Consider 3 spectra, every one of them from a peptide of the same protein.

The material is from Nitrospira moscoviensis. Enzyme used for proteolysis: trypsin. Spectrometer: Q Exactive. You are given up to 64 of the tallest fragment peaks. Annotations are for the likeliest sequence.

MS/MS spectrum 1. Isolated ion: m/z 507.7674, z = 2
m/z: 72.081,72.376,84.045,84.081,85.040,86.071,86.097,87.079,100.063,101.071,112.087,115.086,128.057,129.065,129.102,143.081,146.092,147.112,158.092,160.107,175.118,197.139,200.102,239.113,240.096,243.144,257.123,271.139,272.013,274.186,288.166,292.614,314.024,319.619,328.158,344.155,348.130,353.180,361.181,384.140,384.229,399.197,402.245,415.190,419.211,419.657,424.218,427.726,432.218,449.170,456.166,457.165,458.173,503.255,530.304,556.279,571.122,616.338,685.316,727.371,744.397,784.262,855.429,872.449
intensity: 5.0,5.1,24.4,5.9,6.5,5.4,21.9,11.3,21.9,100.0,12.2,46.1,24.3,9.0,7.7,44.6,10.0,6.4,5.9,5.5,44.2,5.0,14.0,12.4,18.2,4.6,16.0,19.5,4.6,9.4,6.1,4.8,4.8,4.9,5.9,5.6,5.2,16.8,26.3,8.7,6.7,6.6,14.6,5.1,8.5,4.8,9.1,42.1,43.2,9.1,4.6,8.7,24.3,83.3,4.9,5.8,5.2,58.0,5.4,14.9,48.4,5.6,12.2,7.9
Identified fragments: 175.118 (y(1)), 361.181 (y(3)), 432.218 (y(4)), 503.255 (y(5)), 616.338 (y(6)), 744.397 (y(7)), 872.449 (y(8)), 143.081 (b(2)), 271.139 (b(3)), 399.197 (b(4)), 158.092 (y(1)-NH3), 344.155 (y(3)-NH3), 415.190 (y(4)-NH3), 727.371 (y(7)-NH3), 855.429 (y(8)-NH3), 427.726 (y(8)-H2O 2+), 115.086 (a(2)), 243.144 (a(3)), 129.065 (internal-AG), 200.102 (internal-AQ), 257.123 (internal-QQ), 328.158 (internal-AQQ), 84.045 (imm. E-H2O), 86.097 (imm. L/I), 101.071 (imm. Q), 112.087 (imm. R-NH3)
Top candidate: AAQQLAAGER (0.99)

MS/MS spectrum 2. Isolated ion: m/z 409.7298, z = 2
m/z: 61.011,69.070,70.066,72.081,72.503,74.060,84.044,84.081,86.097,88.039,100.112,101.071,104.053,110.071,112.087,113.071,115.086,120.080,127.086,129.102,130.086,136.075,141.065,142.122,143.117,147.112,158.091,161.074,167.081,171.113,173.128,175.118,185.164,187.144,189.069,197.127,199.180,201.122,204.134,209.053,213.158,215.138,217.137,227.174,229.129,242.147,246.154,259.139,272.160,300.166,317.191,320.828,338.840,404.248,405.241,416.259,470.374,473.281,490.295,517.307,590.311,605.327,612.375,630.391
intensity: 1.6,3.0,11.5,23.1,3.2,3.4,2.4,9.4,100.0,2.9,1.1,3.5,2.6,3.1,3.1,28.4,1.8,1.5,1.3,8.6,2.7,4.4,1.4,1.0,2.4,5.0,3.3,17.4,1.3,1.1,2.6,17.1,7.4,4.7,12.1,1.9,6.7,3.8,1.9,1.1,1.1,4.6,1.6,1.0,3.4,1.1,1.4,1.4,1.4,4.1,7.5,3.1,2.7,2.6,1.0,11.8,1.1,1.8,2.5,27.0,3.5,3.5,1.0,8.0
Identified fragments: 175.118 (y(1)), 246.154 (y(2)), 317.191 (y(3)), 416.259 (y(4)), 517.307 (y(5)), 630.391 (y(6)), 189.069 (b(2)), 158.091 (y(1)-NH3), 229.129 (y(2)-NH3), 300.166 (y(3)-NH3), 612.375 (y(6)-H2O), 161.074 (a(2)), 143.117 (internal-VA-CO), 171.113 (internal-VA), 173.128 (internal-TV-CO), 187.144 (internal-IT-CO), 197.127 (internal-IT-H2O), 201.122 (internal-TV), 215.138 (internal-IT), 242.147 (internal-VAA), 272.160 (internal-TVA), 72.081 (imm. V), 74.060 (imm. T), 86.097 (imm. L/I), 104.053 (imm. M), 112.087 (imm. R-NH3)
Top candidate: GMITVAAR (0.99)

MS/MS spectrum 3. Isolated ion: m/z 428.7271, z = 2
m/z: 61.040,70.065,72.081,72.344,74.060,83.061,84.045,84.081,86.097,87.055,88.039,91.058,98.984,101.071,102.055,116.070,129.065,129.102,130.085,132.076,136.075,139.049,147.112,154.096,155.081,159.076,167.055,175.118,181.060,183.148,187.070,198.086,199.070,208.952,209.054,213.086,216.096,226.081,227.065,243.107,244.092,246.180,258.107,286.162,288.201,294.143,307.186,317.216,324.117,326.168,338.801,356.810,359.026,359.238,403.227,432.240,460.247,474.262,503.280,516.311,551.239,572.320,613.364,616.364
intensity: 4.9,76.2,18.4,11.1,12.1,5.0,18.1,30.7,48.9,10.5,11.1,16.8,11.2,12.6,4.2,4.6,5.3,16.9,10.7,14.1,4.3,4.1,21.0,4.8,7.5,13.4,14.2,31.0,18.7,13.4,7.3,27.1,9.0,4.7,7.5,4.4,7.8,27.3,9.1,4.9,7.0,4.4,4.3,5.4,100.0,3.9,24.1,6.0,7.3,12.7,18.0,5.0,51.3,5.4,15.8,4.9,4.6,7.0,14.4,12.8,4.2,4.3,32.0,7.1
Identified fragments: 175.118 (y(1)), 288.201 (y(2)), 403.227 (y(3)), 516.311 (y(4)), 613.364 (y(5)), 307.186 (y(5) 2+), 244.092 (b(2)), 226.081 (b(2)-H2O), 227.065 (b(2)-NH3), 324.117 (b(3)-NH3), 551.239 (b(5)-H2O), 101.071 (a(1)), 216.096 (a(2)), 213.086 (internal-DP), 326.168 (internal-DPL), 70.065 (imm. P), 84.045 (imm. Q-NH3), 86.097 (imm. L/I), 88.039 (imm. D)
Top candidate: QDPLDIR (0.99)

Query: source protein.
histidine kinase (NITMOv2_0714, A0A0K2G890).

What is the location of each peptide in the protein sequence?
AAQQLAAGER (209-218), QDPLDIR (443-449), GMITVAAR (507-514).

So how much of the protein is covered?
That is 25 of 618 residues, so 4%.